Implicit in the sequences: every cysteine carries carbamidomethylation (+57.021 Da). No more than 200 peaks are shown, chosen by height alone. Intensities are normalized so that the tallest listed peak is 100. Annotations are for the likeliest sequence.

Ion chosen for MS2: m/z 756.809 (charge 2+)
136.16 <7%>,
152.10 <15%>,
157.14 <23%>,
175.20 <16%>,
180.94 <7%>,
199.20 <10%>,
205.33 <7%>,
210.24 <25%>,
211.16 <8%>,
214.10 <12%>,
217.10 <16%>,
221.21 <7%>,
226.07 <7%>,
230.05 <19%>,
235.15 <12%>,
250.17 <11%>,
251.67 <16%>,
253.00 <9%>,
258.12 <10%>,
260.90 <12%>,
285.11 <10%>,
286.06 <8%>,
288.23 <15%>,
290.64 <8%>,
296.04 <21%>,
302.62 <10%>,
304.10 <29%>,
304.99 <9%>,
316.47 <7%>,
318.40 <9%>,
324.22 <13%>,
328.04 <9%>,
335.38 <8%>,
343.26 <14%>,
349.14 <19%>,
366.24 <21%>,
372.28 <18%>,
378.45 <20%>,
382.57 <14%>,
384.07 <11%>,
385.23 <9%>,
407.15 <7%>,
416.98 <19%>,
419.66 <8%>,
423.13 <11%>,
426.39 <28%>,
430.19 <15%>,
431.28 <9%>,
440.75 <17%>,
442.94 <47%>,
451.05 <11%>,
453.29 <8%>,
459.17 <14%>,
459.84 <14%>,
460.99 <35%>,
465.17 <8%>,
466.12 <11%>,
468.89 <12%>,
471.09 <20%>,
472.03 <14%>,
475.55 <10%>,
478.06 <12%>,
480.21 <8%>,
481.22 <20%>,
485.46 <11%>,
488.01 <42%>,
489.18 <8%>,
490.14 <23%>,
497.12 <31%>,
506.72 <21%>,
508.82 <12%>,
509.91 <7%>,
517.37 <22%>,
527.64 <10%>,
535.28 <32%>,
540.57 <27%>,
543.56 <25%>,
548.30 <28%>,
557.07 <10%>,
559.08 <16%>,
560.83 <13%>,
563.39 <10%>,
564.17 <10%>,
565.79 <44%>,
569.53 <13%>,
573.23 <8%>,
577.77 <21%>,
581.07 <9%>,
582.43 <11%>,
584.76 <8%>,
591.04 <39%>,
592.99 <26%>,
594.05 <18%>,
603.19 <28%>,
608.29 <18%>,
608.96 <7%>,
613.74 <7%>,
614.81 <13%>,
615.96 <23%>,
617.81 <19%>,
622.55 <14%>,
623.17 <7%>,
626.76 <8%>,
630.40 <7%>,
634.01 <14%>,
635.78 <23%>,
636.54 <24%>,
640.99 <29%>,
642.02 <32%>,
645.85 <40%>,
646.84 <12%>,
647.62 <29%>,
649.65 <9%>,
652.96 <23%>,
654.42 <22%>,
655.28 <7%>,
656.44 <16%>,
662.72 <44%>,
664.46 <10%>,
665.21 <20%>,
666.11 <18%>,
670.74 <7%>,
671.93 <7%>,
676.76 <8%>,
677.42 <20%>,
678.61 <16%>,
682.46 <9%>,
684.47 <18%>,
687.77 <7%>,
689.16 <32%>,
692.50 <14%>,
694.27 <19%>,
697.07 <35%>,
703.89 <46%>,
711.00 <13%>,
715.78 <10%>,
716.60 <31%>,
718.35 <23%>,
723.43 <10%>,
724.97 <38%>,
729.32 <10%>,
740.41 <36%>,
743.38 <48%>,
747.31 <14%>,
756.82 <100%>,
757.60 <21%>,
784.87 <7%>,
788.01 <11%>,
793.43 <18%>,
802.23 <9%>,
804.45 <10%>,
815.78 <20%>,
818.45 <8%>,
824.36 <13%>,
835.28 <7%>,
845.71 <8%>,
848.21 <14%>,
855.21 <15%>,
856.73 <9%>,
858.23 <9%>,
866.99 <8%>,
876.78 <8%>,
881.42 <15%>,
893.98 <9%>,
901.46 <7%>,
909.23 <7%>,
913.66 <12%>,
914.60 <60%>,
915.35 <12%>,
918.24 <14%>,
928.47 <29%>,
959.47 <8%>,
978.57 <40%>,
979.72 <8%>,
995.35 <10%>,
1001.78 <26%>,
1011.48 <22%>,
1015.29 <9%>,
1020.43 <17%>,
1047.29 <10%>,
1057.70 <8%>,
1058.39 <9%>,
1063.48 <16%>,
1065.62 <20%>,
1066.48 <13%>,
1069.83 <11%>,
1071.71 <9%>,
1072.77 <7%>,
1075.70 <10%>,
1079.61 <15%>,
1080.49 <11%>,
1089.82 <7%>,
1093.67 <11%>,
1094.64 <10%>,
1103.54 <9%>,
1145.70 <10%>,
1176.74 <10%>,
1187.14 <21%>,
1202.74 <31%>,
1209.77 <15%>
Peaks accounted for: 175.20 [y1], 304.10 [y2], 430.19 [b3-H2O], 535.28 [b4], 665.21 [y5], 881.42 [y7], 978.57 [y8], 979.72 [y8 M+1], 995.35 [b8], 1065.62 [y9], 1066.48 [y9 M+1], 1202.74 [y10]
Putative IDs:
#1 YM[Oxidation]HSPSEM[Oxidation]VDER, fairly confident, 90%
Modifications: oxidation on M2 and oxidation on M8 | Formula: C61H93N17O24S2 | Calculated mass: 1511.6021 Da | Backbone bonds with an ion: 8 of 11 | Taxon: Deinococcus radiodurans | Residues the ladder does not order: Y1-M2, S6-E7, V9-D10

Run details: Digestion: trypsin. Which fragmentation method? HCD. Fragments were measured at unit resolution, so match them within 0.5 m/z.